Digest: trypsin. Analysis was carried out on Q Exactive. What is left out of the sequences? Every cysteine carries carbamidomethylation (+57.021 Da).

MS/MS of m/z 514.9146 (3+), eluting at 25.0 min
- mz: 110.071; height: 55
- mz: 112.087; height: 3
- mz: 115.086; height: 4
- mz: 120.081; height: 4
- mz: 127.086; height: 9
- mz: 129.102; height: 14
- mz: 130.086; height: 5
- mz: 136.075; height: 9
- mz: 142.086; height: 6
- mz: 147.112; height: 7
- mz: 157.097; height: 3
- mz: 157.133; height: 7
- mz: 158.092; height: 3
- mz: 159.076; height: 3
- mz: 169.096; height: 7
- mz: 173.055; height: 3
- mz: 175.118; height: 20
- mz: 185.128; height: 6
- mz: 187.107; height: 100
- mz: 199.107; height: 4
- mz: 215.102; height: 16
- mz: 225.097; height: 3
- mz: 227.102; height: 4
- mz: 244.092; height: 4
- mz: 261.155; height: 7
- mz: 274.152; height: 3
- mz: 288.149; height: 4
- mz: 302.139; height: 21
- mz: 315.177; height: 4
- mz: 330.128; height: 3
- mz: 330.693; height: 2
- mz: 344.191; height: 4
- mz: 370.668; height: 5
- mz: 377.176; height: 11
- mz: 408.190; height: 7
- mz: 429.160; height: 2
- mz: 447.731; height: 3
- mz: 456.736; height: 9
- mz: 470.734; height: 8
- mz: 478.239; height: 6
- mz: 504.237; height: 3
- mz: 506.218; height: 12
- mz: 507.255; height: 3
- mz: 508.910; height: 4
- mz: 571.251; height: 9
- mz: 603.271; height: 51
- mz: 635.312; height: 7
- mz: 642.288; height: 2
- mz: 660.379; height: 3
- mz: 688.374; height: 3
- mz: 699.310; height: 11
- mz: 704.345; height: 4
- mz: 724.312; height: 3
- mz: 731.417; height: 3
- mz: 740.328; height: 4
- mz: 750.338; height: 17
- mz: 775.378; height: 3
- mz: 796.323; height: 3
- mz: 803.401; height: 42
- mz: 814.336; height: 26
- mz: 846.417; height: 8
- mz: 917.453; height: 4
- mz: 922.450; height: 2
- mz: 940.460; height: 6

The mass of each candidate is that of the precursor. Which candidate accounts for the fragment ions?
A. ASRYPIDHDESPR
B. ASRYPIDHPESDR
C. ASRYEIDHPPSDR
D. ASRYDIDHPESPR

ASRYPIDHPESDR, listed as B.

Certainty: near certain
Identified fragments:
y1 +R 175.12
y3 +SD 377.18
y4 +E 506.22
y5 +P 603.27
y5++ 302.14
y6 +H 740.33
y6++ 370.67
b2 +AS 159.08
b3 +R 315.18
b3++ 158.09
b4 +Y 478.24
b5++ +P 288.15
b6 +I 688.37
b7 +D 803.40
b8 +H 940.46
b8++ 470.73
b8-H2O 922.45
a6 660.38
prec-H2O+++ 508.91
int(PE-CO) 199.11
int(PE) 227.10
int(PESD) 429.16
imm H 110.07
imm R-NH3 112.09
imm Y 136.08
Another precursor seems to contribute: LAAAAEEVEK/2 at m/z 515.77, with y1 147.11, b2 185.13, y6 704.35, y7 775.38, y8 846.42, y9 917.45